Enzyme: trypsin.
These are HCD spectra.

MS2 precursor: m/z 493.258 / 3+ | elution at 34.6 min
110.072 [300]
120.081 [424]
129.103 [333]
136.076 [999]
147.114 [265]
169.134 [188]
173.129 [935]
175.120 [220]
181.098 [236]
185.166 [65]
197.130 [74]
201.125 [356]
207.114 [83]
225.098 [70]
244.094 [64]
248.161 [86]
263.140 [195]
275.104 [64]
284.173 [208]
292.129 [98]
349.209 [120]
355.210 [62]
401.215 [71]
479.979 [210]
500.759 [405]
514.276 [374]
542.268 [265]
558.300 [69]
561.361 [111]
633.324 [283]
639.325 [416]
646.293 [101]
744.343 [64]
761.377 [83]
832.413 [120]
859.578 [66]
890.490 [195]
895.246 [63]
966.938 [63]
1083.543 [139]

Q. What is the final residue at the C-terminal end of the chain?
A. It is lysine (K).

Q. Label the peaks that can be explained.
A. 147.114 y1 | 248.161 y2 | 349.209 y3 | 561.361 y5 | 890.490 y8 | 514.276 y9(2+) | 639.325 y11(2+) | 201.125 b2 | 129.103 y1-H2O | 173.129 a2 | 225.098 internal-SH | 110.072 imm. H | 136.076 imm. Y

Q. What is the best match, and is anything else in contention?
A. SLYSHN[+0.9840]DVVLTTK
Match confidence: confident, 99%